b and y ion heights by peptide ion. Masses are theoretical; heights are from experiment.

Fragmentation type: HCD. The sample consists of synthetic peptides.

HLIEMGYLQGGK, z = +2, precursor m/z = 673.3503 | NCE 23
147.113 20 y1
204.134 20 y2
251.150 999 b2
261.156 110 y3
364.234 220 b3
389.214 50 y4
493.277 110 b4
502.298 30 y5
604.821 20 y11(2+)
624.317 90 b5
665.362 60 y6
681.339 30 b6
722.383 140 y7
844.402 50 b7
853.424 120 y8
957.486 50 b8
982.466 290 y9
1085.545 60 b9
1095.550 859 y10
1142.566 20 b10
1199.588 20 b11
1208.634 150 y11

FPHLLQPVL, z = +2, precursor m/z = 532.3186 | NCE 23
132.102 130 y1
231.170 30 y2
245.128 10 b2
328.223 400 y3
368.711 130 b6(2+)
382.187 20 b3
417.237 999 b7(2+)
456.282 30 y4
466.771 689 b8(2+)
495.271 30 b4
608.355 80 b5
736.414 929 b6
819.509 10 y7
833.467 20 b7
932.535 180 b8

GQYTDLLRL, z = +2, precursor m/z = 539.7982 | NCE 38
132.102 20 y1
186.087 739 b2
288.203 190 y2
349.151 40 b3
401.287 330 y3
514.371 629 y4
629.398 480 y5
730.446 789 y6
893.509 999 y7

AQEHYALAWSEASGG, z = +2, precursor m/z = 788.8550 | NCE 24
133.061 90 y2
200.103 50 b2
220.093 480 y3
291.130 300 y4
420.173 130 y5
507.205 340 y6
535.756 240 b9(2+)
579.272 180 b10(2+)
629.268 110 b5
643.794 360 b11(2+)
679.312 509 b12(2+)
693.284 210 y7
700.305 240 b6
722.828 340 b13(2+)
751.339 60 b14(2+)
764.321 70 y8
813.389 450 b7
884.426 999 b8
1070.505 859 b9
1157.537 220 b10
1286.580 280 b11
1357.617 320 b12

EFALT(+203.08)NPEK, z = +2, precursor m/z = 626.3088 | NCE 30
147.113 50 y1
276.155 40 y2
277.118 170 b2
348.155 210 b3
373.208 999 y3
461.239 70 b4
487.251 500 y4
488.253 70 y7(2+)
791.378 40 y5
904.462 60 y6
975.499 180 y7

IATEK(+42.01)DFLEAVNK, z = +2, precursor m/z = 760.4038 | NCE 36
147.113 270 y1
185.128 589 b2
261.156 999 y2
286.176 120 b3
360.224 300 y3
431.261 529 y4
560.304 490 y5
673.388 290 y6
700.351 40 b6
820.456 380 y7
847.420 50 b7
935.483 529 y8
1105.589 340 y9
1234.631 120 y10
1335.679 120 y11
1406.716 40 y12

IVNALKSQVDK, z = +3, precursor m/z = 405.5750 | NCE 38
147.113 549 y1
213.160 210 b2
262.140 789 y2
327.203 50 b3
352.701 100 y6(2+)
361.208 350 y3
398.240 60 b4
409.243 100 y7(2+)
444.761 120 y8(2+)
489.267 120 y4
501.783 90 y9(2+)
551.317 30 y10(2+)
576.299 999 y5
704.394 639 y6
817.478 300 y7
888.515 120 y8
1002.558 40 y9

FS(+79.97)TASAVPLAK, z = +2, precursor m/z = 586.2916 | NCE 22
147.113 90 y1
218.150 70 y2
315.074 290 b2
416.122 50 b3
428.287 999 y4
487.159 170 b4
527.355 250 y5
598.392 300 y6
685.424 789 y7
744.296 80 b7
756.461 450 y8
857.509 380 y9
1024.507 110 y10

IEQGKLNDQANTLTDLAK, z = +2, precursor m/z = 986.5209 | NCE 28
147.113 363 y1
218.150 545 y2
243.134 363 b2
331.234 636 y3
371.193 454 b3
428.214 182 b4
446.261 454 y4
547.309 636 y5
556.309 454 b5
656.828 272 b12(2+)
660.393 272 y6
669.393 636 b6
761.440 182 y7
772.918 272 y14(2+)
783.436 272 b7
801.428 545 y15(2+)
821.408 272 b15(2+)
865.458 726 y16(2+)
875.483 363 y8
898.463 545 b8
929.979 272 y17(2+)
946.520 454 y9
1026.521 182 b9
1074.579 636 y10
1097.559 182 b10
1189.606 454 y11
1211.601 182 b11
1303.649 999 y12
1416.733 908 y13
1425.733 91 b13
1601.849 182 y15
1641.808 182 b15

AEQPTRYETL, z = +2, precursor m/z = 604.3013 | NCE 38
132.102 90 y1
201.087 230 b2
233.150 130 y2
329.146 40 b3
440.232 20 y7(2+)
681.357 40 y5
683.347 40 b6
782.404 80 y6
846.410 10 b7
879.457 999 y7
975.453 70 b8
1007.516 100 y8

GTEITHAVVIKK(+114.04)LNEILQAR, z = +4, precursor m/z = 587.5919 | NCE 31
159.076 280 b2
175.119 60 y1
244.153 30 y4(2+)
246.156 70 y2
288.119 60 b3
300.695 20 y5(2+)
374.215 240 y3
401.203 10 b4
405.211 20 b8(2+)
454.745 40 b9(2+)
487.299 699 y4
583.328 360 b15(3+)
599.849 60 y9(2+)
600.383 200 y5
616.039 260 y15(3+)
621.023 10 b16(3+)
639.310 10 b6
649.721 330 y16(3+)
663.896 140 y10(2+)
687.416 350 y17(3+)
710.347 50 b7
720.438 190 y11(2+)
725.083 400 b19(3+)
729.425 110 y6
730.430 999 y18(3+)
752.946 30 b13(2+)
764.113 10 y19(3+)
769.972 210 y12(2+)
809.415 60 b8
809.967 20 b14(2+)
819.507 180 y13(2+)
843.468 140 y7
855.025 200 y14(2+)
874.489 70 b15(2+)
908.484 50 b9
923.555 40 y15(2+)
931.031 20 b16(2+)
956.552 70 y8
974.079 40 y16(2+)
1021.568 20 b10
1198.690 20 y9

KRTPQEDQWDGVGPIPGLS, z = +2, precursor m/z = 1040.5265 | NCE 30
219.134 60 y2
276.155 20 y3
373.208 999 y4
386.251 20 b3
583.345 20 y6
611.362 20 b5
640.366 80 y7
642.802 20 b10(2+)
671.313 30 b11(2+)
720.847 60 b12(2+)
749.358 70 b13(2+)
796.456 30 y9
797.884 130 b14(2+)
854.426 400 b15(2+)
855.432 100 b7
902.952 30 b16(2+)
931.463 70 b17(2+)
983.490 20 b8
988.005 130 b18(2+)
1169.570 20 b9
1284.597 110 b10
1341.618 20 b11
1440.687 50 b12
1497.708 20 b13

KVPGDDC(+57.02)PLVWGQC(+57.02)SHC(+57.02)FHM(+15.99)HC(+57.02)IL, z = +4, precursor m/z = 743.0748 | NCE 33
132.102 95 y1
228.171 397 b2
245.186 48 y2
306.653 48 b6(2+)
325.223 32 b3
386.668 254 b7(2+)
405.217 95 y3
435.195 317 b8(2+)
491.737 111 b9(2+)
497.272 48 b5
541.271 63 b10(2+)
542.276 222 y4
612.299 143 b6
630.255 32 y14(3+)
634.311 16 b11(2+)
679.284 32 y10(2+)
689.311 63 y5
759.299 79 y11(2+)
772.329 999 b7
826.370 127 y6
851.839 397 y13(2+)
914.709 32 y22(3+)
944.879 492 y14(2+)
973.438 32 y7
982.466 317 b9
994.413 190 y15(2+)
1050.955 32 y16(2+)
1081.535 143 b10
1099.481 48 y17(2+)
1133.469 48 y8
1270.528 16 y9

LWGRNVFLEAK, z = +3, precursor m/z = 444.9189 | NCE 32
147.113 450 y1
218.150 849 y2
300.171 80 b2
314.172 30 b5(2+)
347.193 130 y3
437.240 30 b7(2+)
460.277 160 y4
488.782 10 y8(2+)
513.293 10 b4
517.293 919 y9(2+)
593.822 10 b10(2+)
607.345 130 y5
610.333 999 y10(2+)
627.336 70 b5
706.413 20 y6
726.405 70 b6
820.456 30 y7
873.473 180 b7
986.557 20 b8
1033.579 10 y9